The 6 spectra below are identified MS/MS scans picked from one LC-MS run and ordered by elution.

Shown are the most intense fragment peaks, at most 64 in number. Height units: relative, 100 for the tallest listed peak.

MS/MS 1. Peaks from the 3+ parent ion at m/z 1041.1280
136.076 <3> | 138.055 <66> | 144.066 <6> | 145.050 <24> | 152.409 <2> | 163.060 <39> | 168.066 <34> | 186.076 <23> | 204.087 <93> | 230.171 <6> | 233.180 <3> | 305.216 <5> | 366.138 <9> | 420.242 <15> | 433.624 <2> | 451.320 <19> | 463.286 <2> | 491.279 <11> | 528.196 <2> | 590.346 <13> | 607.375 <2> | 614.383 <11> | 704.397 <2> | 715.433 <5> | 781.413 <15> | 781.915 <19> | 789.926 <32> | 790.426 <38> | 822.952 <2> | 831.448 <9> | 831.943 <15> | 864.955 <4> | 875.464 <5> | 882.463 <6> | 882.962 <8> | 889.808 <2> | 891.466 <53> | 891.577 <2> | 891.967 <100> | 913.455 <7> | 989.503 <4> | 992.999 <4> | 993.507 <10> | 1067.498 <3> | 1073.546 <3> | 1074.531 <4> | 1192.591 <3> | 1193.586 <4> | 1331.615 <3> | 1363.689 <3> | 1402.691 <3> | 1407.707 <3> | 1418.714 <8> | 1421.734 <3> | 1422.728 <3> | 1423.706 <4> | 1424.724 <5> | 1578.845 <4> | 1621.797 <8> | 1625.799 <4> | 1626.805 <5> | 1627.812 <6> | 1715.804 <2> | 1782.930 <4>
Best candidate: [TMTpro]-DAVN[Glycan:HexNAc2Hex7]C[Carbamidomethyl]TYK[TMTpro] at M+2
Match probability: 0.90
Share of listed intensity explained: 70%; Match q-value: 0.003; Organism: Homo sapiens
Peaks accounted for: 891.967 [Y1²⁺ M+1], 204.087 [oxonium HexNAc], 138.055 [oxonium HexNAc fragment], 891.466 [Y1²⁺], 790.426 [Y0²⁺ M+1], 168.066 [oxonium HexNAc-2H2O], 789.926 [Y0²⁺], 186.076 [oxonium HexNAc-H2O], 451.320 [y1], 420.242 [b1], 590.346 [b3], 491.279 [b2], 614.383 [y2], 993.507 [Y2²⁺ M+1], 366.138 [oxonium HexHexNAc], 144.066 [oxonium HexNAc fragment], 875.464 [y4], 715.433 [y3], 305.216 [intact tag], 989.503 [y5], 992.999 [Y2²⁺], 1578.845 [Y0], 136.076 [immonium Y], 704.397 [b4], 528.196 [oxonium Hex2HexNAc], 463.286 [a2]

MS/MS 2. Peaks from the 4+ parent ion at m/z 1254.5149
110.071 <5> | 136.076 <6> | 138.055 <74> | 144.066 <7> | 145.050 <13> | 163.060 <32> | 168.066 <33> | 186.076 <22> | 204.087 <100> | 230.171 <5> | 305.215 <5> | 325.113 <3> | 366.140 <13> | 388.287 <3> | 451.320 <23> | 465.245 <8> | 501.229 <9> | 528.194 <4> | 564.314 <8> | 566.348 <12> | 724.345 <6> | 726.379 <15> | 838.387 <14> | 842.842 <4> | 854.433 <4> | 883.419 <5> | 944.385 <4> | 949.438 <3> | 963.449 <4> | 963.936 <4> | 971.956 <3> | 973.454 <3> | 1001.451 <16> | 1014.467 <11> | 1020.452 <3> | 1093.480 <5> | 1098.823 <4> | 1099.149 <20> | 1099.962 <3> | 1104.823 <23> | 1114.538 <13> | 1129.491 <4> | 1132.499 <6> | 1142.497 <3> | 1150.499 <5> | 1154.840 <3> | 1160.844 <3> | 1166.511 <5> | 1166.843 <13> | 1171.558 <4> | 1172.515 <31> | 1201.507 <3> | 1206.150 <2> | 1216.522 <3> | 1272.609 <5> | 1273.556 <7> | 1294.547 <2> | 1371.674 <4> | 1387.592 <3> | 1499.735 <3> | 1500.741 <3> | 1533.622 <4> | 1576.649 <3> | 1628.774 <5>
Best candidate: [TMTpro]-C[Carbamidomethyl]VC[Carbamidomethyl]NYLGTVQEHC[Carbamidomethyl]N[Glycan:HexNAc2Hex8]GSDC[Carbamidomethyl]QC[Carbamidomethyl]DK[TMTpro]
Match probability: 0.90
Share of listed intensity explained: 76%; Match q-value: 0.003; Organism: Homo sapiens
Peaks accounted for: 204.087 [oxonium HexNAc], 138.055 [oxonium HexNAc fragment], 168.066 [oxonium HexNAc-2H2O], 1172.515 [Y1³⁺], 451.320 [y1], 1104.823 [Y0³⁺], 186.076 [oxonium HexNAc-H2O], 1001.451 [b5], 726.379 [y3], 838.387 [b4], 366.140 [oxonium HexHexNAc], 1114.538 [b6], 566.348 [y2], 1014.467 [y5], 564.314 [b2], 465.245 [b1], 144.066 [oxonium HexNAc fragment], 1273.556 [y8], 136.076 [immonium Y], 724.345 [b3], 1272.609 [b8], 110.071 [immonium H], 883.419 [b12²⁺], 1628.774 [b11], 305.215 [intact tag], 1371.674 [b9], 1171.558 [b7], 854.433 [y4], 1129.491 [y6], 528.194 [oxonium Hex2HexNAc], 842.842 [y11²⁺], 973.454 [a5], 1216.522 [y7], 1020.452 [b14²⁺], 1387.592 [y9], 1500.741 [b10 M+1], 1499.735 [b10], 1099.962 [y16²⁺]

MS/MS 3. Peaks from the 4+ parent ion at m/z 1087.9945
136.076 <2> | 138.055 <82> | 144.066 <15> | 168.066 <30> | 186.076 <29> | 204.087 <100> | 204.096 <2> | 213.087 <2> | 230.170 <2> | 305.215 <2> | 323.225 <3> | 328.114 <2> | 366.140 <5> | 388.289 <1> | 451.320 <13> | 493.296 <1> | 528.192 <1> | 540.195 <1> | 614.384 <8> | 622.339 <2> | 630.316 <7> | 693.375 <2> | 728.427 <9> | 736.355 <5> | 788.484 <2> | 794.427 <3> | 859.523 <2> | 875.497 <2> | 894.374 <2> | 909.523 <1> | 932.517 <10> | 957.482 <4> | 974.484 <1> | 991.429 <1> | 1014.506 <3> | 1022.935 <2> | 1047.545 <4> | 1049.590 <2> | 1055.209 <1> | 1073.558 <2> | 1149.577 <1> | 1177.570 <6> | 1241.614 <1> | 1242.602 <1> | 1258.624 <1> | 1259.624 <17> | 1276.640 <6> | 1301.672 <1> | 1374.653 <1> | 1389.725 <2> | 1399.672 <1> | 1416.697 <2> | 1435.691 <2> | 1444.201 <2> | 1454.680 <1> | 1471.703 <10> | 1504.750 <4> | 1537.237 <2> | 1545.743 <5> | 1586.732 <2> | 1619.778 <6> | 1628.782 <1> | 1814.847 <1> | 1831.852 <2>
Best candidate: [TMTpro]-NATYGYVLDDPDPDDGFNYK[TMTpro] plus an N-glycan near 1461 Da; its composition is open, taking the precursor as the M+1 isotope peak
Match probability: 0.90
Peaks accounted for: 204.087 [oxonium HexNAc], 138.055 [oxonium HexNAc fragment], 168.066 [oxonium HexNAc-2H2O], 186.076 [oxonium HexNAc-H2O], 1259.624 [y8], 144.066 [oxonium HexNAc fragment], 451.320 [y1], 932.517 [y5], 1471.703 [y10], 728.427 [y3], 614.384 [y2], 630.316 [y8²⁺], 366.140 [oxonium HexHexNAc], 1545.743 [Y1²⁺], 736.355 [y10²⁺], 1047.545 [y6], 875.497 [y4], 1416.697 [b10], 1586.732 [y11], 136.076 [immonium Y], 328.114 [int. DDP], 213.087 [int. DP], 305.215 [intact tag], 1444.201 [Y0²⁺], 1073.558 [b7], 1301.672 [b9], 540.195 [int. PDPDD], 528.192 [oxonium Hex2HexNAc], 1242.602 [y8-NH3], 974.484 [b6], 1814.847 [y13], 1241.614 [y8-H2O], 1628.782 [b12], 1374.653 [y9], 1399.672 [b10-NH3], 1454.680 [y10-NH3]

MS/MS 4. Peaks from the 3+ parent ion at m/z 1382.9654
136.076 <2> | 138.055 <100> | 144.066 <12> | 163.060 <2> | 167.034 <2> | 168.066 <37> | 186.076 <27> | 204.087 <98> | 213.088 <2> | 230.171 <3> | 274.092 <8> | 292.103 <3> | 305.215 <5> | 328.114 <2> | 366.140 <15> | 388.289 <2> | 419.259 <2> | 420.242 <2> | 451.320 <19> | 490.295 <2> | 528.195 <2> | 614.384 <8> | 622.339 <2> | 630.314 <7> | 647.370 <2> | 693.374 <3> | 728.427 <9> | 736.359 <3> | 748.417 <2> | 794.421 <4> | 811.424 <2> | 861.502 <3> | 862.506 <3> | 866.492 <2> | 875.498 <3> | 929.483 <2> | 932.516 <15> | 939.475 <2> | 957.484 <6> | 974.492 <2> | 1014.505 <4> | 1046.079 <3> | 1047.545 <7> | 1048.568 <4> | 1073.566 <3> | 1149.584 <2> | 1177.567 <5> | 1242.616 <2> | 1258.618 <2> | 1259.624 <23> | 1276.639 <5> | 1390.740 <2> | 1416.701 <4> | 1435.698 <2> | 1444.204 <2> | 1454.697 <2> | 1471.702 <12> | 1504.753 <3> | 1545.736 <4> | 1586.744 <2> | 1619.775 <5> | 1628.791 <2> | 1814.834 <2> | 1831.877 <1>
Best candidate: [TMTpro]-NATYGYVLDDPDPDDGFNYK[TMTpro] plus an N-glycan near 1257 Da; its composition is open, taking the precursor as the M+2 isotope peak
Match probability: 0.90
Peaks accounted for: 138.055 [oxonium HexNAc fragment], 204.087 [oxonium HexNAc], 168.066 [oxonium HexNAc-2H2O], 186.076 [oxonium HexNAc-H2O], 1259.624 [y8], 451.320 [y1], 366.140 [oxonium HexHexNAc], 932.516 [y5], 144.066 [oxonium HexNAc fragment], 1471.702 [y10], 728.427 [y3], 614.384 [y2], 1047.545 [y6], 630.314 [y8²⁺], 305.215 [intact tag], 1545.736 [Y1²⁺], 1416.701 [b10], 736.359 [y10²⁺], 1073.566 [b7], 875.498 [y4], 1586.744 [y11], 974.492 [b6], 1444.204 [Y0²⁺], 1814.834 [y13], 136.076 [immonium Y], 328.114 [int. DDP], 419.259 [b1], 528.195 [oxonium Hex2HexNAc], 213.088 [int. DP], 490.295 [b2], 1628.791 [b12], 811.424 [b5]

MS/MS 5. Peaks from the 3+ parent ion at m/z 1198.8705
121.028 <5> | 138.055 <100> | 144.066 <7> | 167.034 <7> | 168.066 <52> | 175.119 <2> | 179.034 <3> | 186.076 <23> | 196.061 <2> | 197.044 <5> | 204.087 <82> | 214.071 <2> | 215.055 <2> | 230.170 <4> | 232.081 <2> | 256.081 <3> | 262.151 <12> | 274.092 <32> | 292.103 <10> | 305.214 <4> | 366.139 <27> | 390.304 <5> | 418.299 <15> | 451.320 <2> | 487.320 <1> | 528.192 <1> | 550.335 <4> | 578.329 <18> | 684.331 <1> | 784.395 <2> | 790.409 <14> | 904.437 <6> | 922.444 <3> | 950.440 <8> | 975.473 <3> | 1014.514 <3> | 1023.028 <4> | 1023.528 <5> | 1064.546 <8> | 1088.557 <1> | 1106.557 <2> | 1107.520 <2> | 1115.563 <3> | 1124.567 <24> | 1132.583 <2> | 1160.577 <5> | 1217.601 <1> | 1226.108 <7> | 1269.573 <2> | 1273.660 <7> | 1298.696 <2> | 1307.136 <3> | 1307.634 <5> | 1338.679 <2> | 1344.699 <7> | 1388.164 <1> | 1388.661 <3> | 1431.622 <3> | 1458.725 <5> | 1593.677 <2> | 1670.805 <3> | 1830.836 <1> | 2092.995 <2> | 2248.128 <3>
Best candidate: [TMTpro]-LC[Carbamidomethyl]PDC[Carbamidomethyl]PLLAPLN[Glycan:HexNAc3Hex4NeuAc1]DSR at M+1
Match probability: 0.90
Share of listed intensity explained: 85%; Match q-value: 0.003; Organism: Bos taurus
Peaks accounted for: 138.055 [oxonium HexNAc fragment], 204.087 [oxonium HexNAc], 168.066 [oxonium HexNAc-2H2O], 274.092 [oxonium NeuAc-H2O], 366.139 [oxonium HexHexNAc], 1124.567 [Y1²⁺], 186.076 [oxonium HexNAc-H2O], 578.329 [b2], 418.299 [b1], 790.409 [b4], 262.151 [y2], 292.103 [oxonium NeuAc], 950.440 [b5], 1273.660 [b8], 1344.699 [b9], 144.066 [oxonium HexNAc fragment], 1226.108 [Y2²⁺], 1160.577 [b7], 1307.634 [Y3²⁺ M+1], 1023.528 [Y0²⁺ M+1], 390.304 [a1], 305.214 [intact tag], 550.335 [a2], 1023.028 [Y0²⁺], 1388.661 [Y4²⁺ M+1], 1307.136 [Y3²⁺], 2248.128 [Y1], 922.444 [a5], 175.119 [y1], 1132.583 [a7], 1388.164 [Y4²⁺], 684.331 [y6-NH3], 528.192 [oxonium Hex2HexNAc]

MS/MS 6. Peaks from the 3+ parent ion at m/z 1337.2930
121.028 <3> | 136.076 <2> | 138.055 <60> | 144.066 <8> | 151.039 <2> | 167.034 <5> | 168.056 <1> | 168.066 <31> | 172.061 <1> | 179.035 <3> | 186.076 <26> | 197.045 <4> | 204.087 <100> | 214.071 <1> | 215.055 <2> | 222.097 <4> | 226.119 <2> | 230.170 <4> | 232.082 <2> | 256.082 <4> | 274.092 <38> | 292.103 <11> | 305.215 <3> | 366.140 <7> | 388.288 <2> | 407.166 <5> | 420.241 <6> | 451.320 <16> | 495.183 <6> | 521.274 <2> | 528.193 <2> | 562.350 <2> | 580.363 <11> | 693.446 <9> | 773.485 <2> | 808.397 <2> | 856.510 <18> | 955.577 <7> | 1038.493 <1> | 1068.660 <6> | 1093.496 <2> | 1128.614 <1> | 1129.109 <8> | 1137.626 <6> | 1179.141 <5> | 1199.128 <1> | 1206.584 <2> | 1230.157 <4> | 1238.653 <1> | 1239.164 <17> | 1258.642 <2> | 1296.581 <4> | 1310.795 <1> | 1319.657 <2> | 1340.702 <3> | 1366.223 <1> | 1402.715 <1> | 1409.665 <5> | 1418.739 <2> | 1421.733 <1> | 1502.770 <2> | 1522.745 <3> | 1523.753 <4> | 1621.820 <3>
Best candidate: [TMTpro]-DNATEEEILVYLEK[TMTpro] with an N-glycan of about 1736 Da, composition not settled
Match probability: 0.90
Peaks accounted for: 204.087 [oxonium HexNAc], 138.055 [oxonium HexNAc fragment], 274.092 [oxonium NeuAc-H2O], 168.066 [oxonium HexNAc-2H2O], 186.076 [oxonium HexNAc-H2O], 856.510 [y4], 1239.164 [Y1²⁺], 451.320 [y1], 292.103 [oxonium NeuAc], 580.363 [y2], 693.446 [y3], 144.066 [oxonium HexNAc fragment], 366.140 [oxonium HexHexNAc], 955.577 [y5], 1137.626 [Y0²⁺], 420.241 [b1], 1068.660 [y6], 1340.702 [Y2²⁺], 305.215 [intact tag], 1206.584 [b8], 136.076 [immonium Y], 528.193 [oxonium Hex2HexNAc], 1418.739 [b10], 1093.496 [b7], 562.350 [y2-H2O], 1319.657 [b9], 1421.733 [Y3²⁺], 1310.795 [y8]

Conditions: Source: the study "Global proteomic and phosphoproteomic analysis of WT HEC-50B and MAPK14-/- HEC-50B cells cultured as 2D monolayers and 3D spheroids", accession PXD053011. Organism: Homo sapiens. Conditions of this sample: strain: HEC-50B; material: cells; time: 12 days culture; extract: phosphopeptides (Fe-NTA enrichment); mixed conditions: wild type and MAPK14 knockout, 2D monolayer and 3D spheroid; fraction: 3. Enzymatic digestion was performed using trypsin. The instrument in this experiment was Orbitrap Exploris 480; ions were fragmented by HCD.